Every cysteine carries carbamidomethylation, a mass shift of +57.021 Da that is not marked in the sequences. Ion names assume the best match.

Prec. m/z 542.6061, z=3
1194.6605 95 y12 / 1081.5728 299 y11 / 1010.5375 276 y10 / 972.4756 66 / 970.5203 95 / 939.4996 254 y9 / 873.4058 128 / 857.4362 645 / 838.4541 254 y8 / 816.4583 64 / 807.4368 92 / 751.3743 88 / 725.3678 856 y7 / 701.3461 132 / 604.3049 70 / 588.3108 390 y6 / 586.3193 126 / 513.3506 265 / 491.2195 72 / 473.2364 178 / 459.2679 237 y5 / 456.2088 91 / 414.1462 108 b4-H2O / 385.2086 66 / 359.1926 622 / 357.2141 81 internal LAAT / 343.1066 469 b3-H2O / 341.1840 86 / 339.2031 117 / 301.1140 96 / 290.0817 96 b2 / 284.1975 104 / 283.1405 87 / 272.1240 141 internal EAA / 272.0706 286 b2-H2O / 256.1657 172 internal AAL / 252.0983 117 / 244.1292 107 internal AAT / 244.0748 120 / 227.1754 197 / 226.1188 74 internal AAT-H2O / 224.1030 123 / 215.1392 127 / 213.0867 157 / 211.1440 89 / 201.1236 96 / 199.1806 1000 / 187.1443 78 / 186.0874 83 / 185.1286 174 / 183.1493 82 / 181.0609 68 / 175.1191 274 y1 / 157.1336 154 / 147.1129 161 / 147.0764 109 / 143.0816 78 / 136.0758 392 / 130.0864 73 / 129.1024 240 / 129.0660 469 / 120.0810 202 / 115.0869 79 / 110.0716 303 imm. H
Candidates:
1. ECAALAATLHEAAAAR, probability 0.99
Mods: only the fixed ones; Chemical formula: C67H112N22O23S; Calculated mass: 1624.7991 Da; Mass error: -1.6 ppm; Explained intensity: 38%; Bonds covered: 10 of 15; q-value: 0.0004; Species: Spodoptera frugiperda; Neutral mass: 1624.796 Da; Order not shown by the fragments: E1-C2

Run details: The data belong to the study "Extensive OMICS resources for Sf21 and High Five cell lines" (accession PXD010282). Organisms in this study: Spodoptera frugiperda and Trichoplusia ni. The sample: strain: Sf21; material: cells; extract: tryptic peptides, high pH reversed-phase prefractionated; method: MaxQuant Andromeda peak list, HCD FTMS. The protease here was trypsin. Multiply charged fragments may be listed at their singly charged m/z, since the data were charge-deconvoluted.